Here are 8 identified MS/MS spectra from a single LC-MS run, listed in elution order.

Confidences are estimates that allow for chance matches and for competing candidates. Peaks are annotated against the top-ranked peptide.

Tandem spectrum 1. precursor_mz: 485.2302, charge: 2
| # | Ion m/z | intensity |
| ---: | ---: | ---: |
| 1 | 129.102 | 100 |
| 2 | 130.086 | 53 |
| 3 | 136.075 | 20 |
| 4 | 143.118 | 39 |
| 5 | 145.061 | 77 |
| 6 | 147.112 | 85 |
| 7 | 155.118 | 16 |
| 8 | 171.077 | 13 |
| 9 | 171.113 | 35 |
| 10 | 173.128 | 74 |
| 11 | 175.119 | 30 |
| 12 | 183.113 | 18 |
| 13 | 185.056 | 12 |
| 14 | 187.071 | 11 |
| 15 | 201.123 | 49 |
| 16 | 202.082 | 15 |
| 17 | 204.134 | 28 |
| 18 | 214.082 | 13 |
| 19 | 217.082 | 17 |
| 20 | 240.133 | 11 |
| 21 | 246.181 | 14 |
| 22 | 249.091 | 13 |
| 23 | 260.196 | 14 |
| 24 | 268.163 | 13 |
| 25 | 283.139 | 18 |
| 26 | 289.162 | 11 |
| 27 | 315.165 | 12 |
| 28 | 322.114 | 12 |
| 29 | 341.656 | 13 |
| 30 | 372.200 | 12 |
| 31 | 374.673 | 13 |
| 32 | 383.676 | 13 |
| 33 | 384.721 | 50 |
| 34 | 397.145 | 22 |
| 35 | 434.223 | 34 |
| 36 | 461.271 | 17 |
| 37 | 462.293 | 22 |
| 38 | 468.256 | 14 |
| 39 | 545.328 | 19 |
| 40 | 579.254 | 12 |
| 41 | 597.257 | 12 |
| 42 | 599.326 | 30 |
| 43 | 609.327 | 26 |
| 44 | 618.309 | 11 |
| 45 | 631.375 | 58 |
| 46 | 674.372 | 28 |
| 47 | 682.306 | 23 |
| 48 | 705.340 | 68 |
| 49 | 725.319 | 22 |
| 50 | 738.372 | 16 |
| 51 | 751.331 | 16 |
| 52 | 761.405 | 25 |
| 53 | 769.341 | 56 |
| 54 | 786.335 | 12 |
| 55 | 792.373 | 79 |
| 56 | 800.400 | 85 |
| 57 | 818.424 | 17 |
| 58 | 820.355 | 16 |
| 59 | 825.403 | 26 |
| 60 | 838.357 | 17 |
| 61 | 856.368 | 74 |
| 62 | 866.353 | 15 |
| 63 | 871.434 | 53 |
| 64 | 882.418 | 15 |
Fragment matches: 147.112 = y1, 260.196 = y2, 462.293 = y4, 609.327 = y5, 738.372 = y6, 825.403 = y7, 882.418 = y8, 145.061 = b2, 129.102 = y1-H2O, 130.086 = y1-NH3, 545.328 = y5-CH4SO, 674.372 = y6-CH4SO, 761.405 = y7-CH4SO, 818.424 = y8-CH4SO, 214.082 = b3-H2O
Candidate peptides: {"SGSEM[+15.9949]TTLK": "99%"}
Mods: oxidation on M5
Chemical formula: C38H68N10O17S
Error: -2.7 ppm
Share of listed intensity explained: 29%
Probable co-eluting peptide: DSHGISQVK, charge 2, m/z 485.75; its peaks: 246.181 = y2, 397.145 = b4, 461.271 = y4, 631.375 = y6, 725.319 = b7

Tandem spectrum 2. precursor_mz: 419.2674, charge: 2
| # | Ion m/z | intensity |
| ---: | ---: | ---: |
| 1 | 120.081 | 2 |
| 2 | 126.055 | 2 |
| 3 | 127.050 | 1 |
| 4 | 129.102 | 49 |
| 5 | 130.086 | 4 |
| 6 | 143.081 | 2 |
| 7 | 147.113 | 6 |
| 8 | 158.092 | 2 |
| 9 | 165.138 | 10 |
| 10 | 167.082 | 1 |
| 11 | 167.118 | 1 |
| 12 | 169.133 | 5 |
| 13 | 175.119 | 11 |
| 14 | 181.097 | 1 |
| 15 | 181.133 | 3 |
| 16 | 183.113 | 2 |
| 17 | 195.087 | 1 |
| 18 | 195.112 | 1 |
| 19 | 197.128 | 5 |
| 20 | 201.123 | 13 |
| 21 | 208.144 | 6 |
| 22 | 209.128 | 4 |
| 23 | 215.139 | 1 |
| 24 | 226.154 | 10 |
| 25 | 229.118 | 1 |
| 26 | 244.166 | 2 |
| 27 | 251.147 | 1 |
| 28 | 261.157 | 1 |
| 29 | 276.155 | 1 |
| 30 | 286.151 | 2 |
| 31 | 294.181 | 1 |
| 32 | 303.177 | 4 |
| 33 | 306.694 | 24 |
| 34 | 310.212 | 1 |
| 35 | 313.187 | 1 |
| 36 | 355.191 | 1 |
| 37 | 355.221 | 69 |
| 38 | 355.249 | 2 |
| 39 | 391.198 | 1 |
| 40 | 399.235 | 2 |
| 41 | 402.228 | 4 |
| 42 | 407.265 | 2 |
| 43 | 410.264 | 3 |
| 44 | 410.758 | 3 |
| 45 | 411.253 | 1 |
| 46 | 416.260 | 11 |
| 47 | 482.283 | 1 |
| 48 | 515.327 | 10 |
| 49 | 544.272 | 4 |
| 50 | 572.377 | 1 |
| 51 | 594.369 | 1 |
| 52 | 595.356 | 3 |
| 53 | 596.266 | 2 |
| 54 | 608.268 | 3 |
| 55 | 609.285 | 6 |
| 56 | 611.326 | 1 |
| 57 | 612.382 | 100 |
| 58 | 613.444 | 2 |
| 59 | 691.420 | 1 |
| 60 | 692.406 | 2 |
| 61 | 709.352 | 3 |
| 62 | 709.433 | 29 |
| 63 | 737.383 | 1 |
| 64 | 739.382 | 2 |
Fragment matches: 175.119 = y1, 303.177 = y3, 416.260 = y4, 515.327 = y5, 612.382 = y6, 306.694 = y6++, 709.433 = y7, 355.221 = y7++, 226.154 = b2, 158.092 = y1-NH3, 286.151 = y3-NH3, 399.235 = y4-NH3, 595.356 = y6-NH3, 692.406 = y7-NH3, 208.144 = b2-H2O, 209.128 = b2-NH3, 410.264 = parent-H2O++, 410.758 = parent-NH3++, 167.118 = internal-PP-CO, 169.133 = internal-PV-CO, 195.112 = internal-PP, 197.128 = internal-PV, 294.181 = internal-PPV, 310.212 = internal-PVL, 407.265 = internal-PPVL
Candidate peptides: {"KPPVLGAR": "99%"}
Mods: none
Chemical formula: C38H68N12O9
Error: -3.5 ppm
Share of listed intensity explained: 68%
Protein match: Arf-GAP domain-containing protein (AXG93_2515s1440, A0A176W7T4)

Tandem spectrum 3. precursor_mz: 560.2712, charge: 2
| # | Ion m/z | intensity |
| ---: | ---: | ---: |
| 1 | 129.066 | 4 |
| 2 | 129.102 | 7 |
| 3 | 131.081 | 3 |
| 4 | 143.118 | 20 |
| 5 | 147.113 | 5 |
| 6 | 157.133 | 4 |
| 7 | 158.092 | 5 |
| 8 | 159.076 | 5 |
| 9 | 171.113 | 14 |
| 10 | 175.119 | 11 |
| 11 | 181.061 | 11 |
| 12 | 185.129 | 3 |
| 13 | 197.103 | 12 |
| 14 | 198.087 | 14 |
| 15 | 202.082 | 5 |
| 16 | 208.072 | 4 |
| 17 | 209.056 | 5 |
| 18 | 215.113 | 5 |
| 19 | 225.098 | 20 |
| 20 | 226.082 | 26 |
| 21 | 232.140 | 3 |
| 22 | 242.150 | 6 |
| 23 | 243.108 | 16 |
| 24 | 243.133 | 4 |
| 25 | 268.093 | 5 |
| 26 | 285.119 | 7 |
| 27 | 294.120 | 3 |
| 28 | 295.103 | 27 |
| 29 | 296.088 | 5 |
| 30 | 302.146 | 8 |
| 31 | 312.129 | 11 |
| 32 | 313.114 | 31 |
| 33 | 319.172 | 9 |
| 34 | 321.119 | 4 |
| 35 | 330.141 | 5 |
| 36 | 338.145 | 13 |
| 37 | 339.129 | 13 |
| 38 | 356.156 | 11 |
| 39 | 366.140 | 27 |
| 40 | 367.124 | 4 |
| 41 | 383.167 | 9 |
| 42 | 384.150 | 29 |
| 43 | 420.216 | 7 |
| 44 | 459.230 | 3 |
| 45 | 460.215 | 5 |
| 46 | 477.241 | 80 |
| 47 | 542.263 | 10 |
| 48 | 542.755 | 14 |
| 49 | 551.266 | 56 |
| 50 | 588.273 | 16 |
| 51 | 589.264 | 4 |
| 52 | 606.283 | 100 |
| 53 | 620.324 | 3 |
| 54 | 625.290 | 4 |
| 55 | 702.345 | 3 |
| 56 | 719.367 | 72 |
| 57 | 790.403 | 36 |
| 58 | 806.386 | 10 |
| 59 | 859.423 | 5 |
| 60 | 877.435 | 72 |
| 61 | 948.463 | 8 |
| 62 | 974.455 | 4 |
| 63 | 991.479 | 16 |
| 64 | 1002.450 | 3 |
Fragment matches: 175.119 = y1, 232.140 = y2, 319.172 = y3, 420.216 = y4, 477.241 = y5, 606.283 = y6, 719.367 = y7, 790.403 = y8, 877.435 = y9, 991.479 = y10, 243.108 = b2, 330.141 = b3, 158.092 = y1-NH3, 459.230 = y5-H2O, 460.215 = y5-NH3, 588.273 = y6-H2O, 702.345 = y7-NH3, 859.423 = y9-H2O, 974.455 = y10-NH3, 225.098 = b2-H2O, 226.082 = b2-NH3, 312.129 = b3-H2O, 313.114 = b3-NH3, 383.167 = b4-H2O, 384.150 = b4-NH3, 625.290 = b6-H2O, 215.113 = a2, 302.146 = a3, 551.266 = parent-H2O++, 131.081 = internal-SA-CO, 157.133 = internal-AL-CO, 159.076 = internal-SA, 185.129 = internal-AL, 202.082 = internal-NS, 243.133 = internal-LE
Candidate peptides: {"QNSALEGTSGR": "99%"}
Mods: none
Chemical formula: C43H74N16O19
Error: -3.4 ppm
Share of listed intensity explained: 72%

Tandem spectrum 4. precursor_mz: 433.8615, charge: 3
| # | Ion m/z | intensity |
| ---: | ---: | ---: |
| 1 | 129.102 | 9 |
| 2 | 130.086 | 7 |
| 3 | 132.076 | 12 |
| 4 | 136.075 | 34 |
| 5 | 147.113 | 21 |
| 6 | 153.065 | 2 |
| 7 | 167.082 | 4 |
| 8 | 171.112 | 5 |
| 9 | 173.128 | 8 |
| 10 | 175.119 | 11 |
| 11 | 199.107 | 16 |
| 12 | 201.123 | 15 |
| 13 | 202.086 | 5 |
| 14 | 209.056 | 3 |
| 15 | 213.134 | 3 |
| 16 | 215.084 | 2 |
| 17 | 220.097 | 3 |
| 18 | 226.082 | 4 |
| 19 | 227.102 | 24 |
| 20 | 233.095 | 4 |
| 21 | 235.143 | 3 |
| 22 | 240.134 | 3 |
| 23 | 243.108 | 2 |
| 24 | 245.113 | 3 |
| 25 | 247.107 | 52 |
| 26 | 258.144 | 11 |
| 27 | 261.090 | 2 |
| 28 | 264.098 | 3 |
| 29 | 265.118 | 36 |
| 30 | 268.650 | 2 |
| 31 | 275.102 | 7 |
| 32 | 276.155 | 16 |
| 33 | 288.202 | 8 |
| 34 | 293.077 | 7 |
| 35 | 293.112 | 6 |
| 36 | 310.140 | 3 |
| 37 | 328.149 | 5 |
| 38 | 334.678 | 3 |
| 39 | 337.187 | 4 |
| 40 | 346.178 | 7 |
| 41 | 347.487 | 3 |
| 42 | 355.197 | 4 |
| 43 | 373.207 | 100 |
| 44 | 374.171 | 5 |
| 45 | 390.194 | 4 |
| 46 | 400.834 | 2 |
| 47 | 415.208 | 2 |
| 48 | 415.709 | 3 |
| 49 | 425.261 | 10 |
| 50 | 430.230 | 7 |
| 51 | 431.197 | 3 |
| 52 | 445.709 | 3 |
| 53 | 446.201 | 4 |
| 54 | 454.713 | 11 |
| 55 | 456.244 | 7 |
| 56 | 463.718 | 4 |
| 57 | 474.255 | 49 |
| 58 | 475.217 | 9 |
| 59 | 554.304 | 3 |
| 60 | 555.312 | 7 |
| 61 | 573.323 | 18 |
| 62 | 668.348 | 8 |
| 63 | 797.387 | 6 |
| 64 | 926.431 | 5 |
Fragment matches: 175.119 = y1, 288.202 = y2, 425.261 = y3, 213.134 = y3++, 554.304 = y4, 668.348 = y5, 334.678 = y5++, 797.387 = y6, 926.431 = y7, 463.718 = y7++, 243.108 = b2, 268.650 = y4-H2O++, 390.194 = y6-H2O++, 454.713 = y7-H2O++, 226.082 = b2-NH3
Candidate peptides: {"NQMEENEHLR": "90%"}
Mods: none
Chemical formula: C51H82N18O20S
Error: -3.6 ppm
Share of listed intensity explained: 13%

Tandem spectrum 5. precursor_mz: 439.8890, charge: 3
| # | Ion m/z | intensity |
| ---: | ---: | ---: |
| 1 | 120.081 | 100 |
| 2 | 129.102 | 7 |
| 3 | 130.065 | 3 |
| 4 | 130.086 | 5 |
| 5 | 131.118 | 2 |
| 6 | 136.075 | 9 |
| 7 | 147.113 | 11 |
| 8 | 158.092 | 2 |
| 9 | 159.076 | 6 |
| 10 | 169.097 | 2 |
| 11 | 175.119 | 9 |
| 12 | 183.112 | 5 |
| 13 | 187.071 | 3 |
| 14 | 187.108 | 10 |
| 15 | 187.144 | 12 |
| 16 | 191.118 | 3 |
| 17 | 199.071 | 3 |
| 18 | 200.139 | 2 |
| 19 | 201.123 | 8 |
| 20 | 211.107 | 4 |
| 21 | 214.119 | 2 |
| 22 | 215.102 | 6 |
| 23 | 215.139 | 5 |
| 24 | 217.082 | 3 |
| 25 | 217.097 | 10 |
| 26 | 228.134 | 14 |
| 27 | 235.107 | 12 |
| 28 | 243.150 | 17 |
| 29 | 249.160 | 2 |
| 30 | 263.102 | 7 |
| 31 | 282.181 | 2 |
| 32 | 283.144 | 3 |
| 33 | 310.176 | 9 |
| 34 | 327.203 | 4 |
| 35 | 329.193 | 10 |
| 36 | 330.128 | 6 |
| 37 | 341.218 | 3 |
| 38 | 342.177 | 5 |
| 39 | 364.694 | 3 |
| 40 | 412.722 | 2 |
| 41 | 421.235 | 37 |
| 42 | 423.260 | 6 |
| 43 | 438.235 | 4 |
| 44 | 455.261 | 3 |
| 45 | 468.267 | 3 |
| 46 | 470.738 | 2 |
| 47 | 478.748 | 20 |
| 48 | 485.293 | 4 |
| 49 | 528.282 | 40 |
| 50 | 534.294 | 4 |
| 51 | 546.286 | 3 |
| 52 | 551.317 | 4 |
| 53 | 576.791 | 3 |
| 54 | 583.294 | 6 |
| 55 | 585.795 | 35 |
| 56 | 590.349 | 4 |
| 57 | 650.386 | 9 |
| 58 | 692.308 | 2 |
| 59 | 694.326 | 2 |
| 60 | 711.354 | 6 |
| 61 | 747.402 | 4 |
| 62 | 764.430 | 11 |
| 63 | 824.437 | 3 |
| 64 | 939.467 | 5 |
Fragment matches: 175.119 = y1, 329.193 = y3, 485.293 = y4, 243.150 = y4++, 364.694 = y6++, 421.235 = y7++, 478.748 = y8++, 528.282 = y9++, 585.795 = y10++, 263.102 = b2, 158.092 = y1-NH3, 468.267 = y4-NH3, 583.294 = y5-NH3, 711.354 = y6-NH3, 824.437 = y7-NH3, 412.722 = y7-NH3++, 939.467 = y8-NH3, 576.791 = y10-H2O++, 235.107 = a2, 187.108 = internal-DV-CO, 215.102 = internal-DV, 330.128 = internal-DVD, 120.081 = imm(F)
Candidate peptides: {"FDVDLQDRPGR": "99%"}
Mods: none
Chemical formula: C56H88N18O19
Error: -1.6 ppm
Share of listed intensity explained: 63%
Protein match: Uncharacterized protein (AXG93_517s1380, A0A176VJN6)

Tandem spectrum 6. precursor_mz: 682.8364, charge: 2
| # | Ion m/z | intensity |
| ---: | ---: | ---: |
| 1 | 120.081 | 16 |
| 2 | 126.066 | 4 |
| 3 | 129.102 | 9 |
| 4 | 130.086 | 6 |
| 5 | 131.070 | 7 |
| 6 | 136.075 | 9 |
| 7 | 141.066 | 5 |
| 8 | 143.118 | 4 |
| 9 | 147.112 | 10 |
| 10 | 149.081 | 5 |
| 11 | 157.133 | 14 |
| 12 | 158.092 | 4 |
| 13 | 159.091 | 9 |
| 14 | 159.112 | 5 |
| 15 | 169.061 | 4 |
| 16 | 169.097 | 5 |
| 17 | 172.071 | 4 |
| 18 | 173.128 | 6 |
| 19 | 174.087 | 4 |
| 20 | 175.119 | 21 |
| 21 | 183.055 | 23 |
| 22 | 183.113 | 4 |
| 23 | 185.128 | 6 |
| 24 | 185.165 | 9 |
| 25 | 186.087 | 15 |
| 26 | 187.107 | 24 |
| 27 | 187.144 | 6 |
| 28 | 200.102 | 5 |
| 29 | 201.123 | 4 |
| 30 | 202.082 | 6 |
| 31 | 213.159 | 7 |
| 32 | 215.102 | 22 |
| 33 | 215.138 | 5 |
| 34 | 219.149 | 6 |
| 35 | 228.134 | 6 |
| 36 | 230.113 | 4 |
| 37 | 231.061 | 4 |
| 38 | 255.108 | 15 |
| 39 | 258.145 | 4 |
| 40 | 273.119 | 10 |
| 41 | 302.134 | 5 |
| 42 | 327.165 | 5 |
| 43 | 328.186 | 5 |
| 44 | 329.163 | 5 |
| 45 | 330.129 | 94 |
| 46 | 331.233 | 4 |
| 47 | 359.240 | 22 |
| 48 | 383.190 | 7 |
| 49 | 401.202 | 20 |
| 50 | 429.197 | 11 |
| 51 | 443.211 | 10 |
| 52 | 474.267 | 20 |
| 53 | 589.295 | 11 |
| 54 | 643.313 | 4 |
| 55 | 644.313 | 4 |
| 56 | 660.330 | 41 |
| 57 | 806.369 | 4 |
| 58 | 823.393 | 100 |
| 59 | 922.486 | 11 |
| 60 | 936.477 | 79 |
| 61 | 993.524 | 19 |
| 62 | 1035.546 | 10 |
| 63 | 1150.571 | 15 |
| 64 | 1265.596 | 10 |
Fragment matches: 175.119 = y1, 359.240 = y3, 474.267 = y4, 589.295 = y5, 660.330 = y6, 823.393 = y7, 936.477 = y8, 1035.546 = y9, 1150.571 = y10, 1265.596 = y11, 215.102 = b2, 330.129 = b3, 429.197 = b4, 158.092 = y1-NH3, 806.369 = y7-NH3, 187.107 = a2, 302.134 = a3, 401.202 = a4, 157.133 = internal-LA-CO, 185.128 = internal-LA, 185.165 = internal-VL-CO, 213.159 = internal-VL, 231.061 = internal-DD, 328.186 = internal-DVL, 443.211 = internal-DDVL, 136.075 = imm(Y)
Candidate peptides: {"VDDVLYADDLAR": "99%"}
Mods: none
Chemical formula: C59H93N15O22
Error: -2.7 ppm
Share of listed intensity explained: 68%

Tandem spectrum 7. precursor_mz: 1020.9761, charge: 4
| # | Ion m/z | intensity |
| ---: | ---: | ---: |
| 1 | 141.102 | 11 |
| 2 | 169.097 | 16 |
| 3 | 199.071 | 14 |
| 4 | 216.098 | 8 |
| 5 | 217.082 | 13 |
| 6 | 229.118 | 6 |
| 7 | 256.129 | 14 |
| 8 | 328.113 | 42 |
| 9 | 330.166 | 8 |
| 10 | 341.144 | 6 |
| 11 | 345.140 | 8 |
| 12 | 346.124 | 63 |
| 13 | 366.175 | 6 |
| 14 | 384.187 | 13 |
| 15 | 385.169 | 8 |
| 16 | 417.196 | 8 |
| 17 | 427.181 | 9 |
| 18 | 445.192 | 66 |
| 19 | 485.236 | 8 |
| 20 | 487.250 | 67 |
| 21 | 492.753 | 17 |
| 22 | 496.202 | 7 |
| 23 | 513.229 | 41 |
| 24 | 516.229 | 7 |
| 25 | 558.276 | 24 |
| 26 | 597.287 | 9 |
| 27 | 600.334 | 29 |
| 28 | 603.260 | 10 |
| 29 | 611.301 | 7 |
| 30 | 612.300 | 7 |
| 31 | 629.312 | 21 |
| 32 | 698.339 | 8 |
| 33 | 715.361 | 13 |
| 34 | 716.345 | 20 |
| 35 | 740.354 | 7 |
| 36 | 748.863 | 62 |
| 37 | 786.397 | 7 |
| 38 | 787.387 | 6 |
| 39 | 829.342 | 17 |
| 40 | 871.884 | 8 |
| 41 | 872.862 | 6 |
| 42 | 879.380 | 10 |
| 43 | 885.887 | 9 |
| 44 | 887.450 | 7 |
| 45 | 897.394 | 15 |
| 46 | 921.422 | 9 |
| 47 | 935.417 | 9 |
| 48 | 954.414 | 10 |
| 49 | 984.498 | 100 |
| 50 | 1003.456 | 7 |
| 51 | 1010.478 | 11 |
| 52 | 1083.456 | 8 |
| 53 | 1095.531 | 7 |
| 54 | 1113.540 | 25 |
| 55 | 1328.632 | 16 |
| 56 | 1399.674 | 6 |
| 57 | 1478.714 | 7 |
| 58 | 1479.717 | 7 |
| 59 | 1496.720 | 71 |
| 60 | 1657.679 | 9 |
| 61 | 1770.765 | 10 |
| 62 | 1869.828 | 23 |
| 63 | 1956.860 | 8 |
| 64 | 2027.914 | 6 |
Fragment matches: 487.250 = y4, 600.334 = y5, 715.361 = y6, 786.397 = y7, 887.450 = y8, 984.498 = y9, 492.753 = y9++, 1113.540 = y10, 1328.632 = y12, 1399.674 = y13, 1496.720 = y14, 748.863 = y14++, 217.082 = b2, 346.124 = b3, 445.192 = b4, 558.276 = b5, 629.312 = b6, 716.345 = b7, 1095.531 = y10-H2O, 612.300 = y11-H2O++, 1478.714 = y14-H2O, 740.354 = y14-NH3++, 199.071 = b2-H2O, 328.113 = b3-H2O, 427.181 = b4-H2O, 611.301 = b6-H2O, 698.339 = b7-H2O, 417.196 = a4, 141.102 = internal-PA-CO, 169.097 = internal-PA, 216.098 = internal-SQ, 229.118 = internal-EV, 256.129 = internal-ASP, 330.166 = internal-TEV, 341.144 = internal-PQD, 345.140 = internal-SQE, 384.187 = internal-PASQ, 385.169 = internal-PTAD, 513.229 = internal-PASQE, 597.287 = internal-PPTTAE, 1479.717 = y14-H2O iso1
Candidate peptides: {"DTEVIASPPTTAEQNDEKDTDDIVPASQEPTADLPQDK": "90%"}
Mods: none
Chemical formula: C170H270N44O72
Error: -1.6 ppm
Share of listed intensity explained: 80%
Protein match: Uncharacterized protein (AXG93_2381s1380, A0A176VQ56)

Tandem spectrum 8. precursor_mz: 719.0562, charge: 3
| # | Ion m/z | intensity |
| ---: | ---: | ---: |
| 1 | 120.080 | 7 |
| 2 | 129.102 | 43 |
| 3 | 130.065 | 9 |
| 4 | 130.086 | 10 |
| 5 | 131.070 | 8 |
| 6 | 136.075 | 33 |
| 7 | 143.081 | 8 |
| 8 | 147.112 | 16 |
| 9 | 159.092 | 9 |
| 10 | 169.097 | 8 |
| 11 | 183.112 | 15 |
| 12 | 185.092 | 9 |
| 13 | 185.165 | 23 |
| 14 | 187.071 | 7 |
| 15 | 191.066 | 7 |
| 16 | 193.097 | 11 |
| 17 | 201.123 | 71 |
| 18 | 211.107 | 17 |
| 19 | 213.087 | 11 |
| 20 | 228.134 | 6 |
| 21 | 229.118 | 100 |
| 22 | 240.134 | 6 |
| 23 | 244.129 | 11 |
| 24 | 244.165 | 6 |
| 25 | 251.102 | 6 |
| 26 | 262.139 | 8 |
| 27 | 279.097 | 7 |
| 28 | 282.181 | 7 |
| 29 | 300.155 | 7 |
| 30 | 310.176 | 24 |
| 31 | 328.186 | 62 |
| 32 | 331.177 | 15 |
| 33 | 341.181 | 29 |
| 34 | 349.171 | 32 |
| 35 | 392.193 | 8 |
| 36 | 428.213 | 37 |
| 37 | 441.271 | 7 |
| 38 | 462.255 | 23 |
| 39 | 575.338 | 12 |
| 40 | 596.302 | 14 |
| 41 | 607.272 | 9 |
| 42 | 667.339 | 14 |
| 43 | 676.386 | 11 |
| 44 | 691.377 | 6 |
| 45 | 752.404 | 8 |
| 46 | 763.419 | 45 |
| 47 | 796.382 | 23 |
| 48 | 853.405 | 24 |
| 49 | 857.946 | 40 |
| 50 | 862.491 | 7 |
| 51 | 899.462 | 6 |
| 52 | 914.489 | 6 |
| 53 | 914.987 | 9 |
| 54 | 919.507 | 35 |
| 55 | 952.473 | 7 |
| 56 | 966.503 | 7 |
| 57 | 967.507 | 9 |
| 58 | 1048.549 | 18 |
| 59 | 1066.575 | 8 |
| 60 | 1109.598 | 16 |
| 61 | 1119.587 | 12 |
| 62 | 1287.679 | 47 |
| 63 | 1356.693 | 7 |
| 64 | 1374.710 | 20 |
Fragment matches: 147.112 = y1, 262.139 = y2, 349.171 = y3, 462.255 = y4, 575.338 = y5, 676.386 = y6, 763.419 = y7, 862.491 = y8, 919.507 = y9, 1048.549 = y10, 1119.587 = y11, 1287.679 = y13, 1374.710 = y14, 857.946 = y17++, 914.489 = y18++, 229.118 = b2, 328.186 = b3, 441.271 = b4, 129.102 = y1-H2O, 130.086 = y1-NH3, 244.129 = y2-H2O, 1356.693 = y14-H2O, 211.107 = b2-H2O, 310.176 = b3-H2O, 201.123 = a2, 143.081 = internal-AA, 169.097 = internal-PA, 185.092 = internal-SP, 187.071 = internal-EG, 213.087 = internal-PD, 240.134 = internal-PAA, 341.181 = internal-PDK, 428.213 = internal-PDKS, 596.302 = internal-PDKSPA, 914.987 = y18++ iso1
Candidate peptides: {"EVVIPDKSPAAEGVSTIISDK": "99%"}
Mods: none
Chemical formula: C94H159N23O34
Error: +2.2 ppm
Share of listed intensity explained: 72%
Protein match: C2H2-type domain-containing protein (AXG93_2294s1380, A0A176WEI8)

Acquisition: Derived from Marchantia polymorpha. Proteolysis was carried out with trypsin. Acquired on Orbitrap Exploris 480 with HCD.